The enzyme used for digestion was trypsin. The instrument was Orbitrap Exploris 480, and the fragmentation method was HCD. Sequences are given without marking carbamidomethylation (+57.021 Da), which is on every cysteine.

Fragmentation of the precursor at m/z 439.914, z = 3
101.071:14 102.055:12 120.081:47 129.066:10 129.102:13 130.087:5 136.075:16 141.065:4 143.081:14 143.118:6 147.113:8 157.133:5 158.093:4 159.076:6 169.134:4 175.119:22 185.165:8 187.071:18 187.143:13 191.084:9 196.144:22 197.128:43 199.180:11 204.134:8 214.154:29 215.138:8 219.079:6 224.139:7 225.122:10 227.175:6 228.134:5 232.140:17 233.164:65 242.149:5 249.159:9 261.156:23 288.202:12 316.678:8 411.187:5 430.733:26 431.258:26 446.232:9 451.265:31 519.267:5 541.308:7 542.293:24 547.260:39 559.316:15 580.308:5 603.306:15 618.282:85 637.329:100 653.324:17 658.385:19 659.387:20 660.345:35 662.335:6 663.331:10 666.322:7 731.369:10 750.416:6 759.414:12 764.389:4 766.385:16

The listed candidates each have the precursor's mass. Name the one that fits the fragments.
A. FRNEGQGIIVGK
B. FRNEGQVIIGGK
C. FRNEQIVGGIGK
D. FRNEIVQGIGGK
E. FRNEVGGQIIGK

FRNEIVQGIGGK (D). Matched b and y ions: 3 for A, 4 for B, 4 for C, 9 for D and 3 for E.

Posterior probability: 99%
Ion assignments: 101.071 = immonium Q, 102.055 = immonium E, 120.081 = immonium F, 129.102 = y1-18, 130.087 = y1-17, 147.113 = y1, 204.134 = y2, 228.134 = internal-GIG, 261.156 = y3, 431.258 = y5, 519.267 = a4, 542.293 = y6-17, 547.260 = b4, 559.316 = y6, 658.385 = y7, 660.345 = b5, 759.414 = b6
Likely interfering peptide: QIGEYLR (2+, m/z 439.74): 175.119 = y1, 242.149 = b2, 288.202 = y2, 451.265 = y3, 580.308 = y4, 637.329 = y5, 750.416 = y6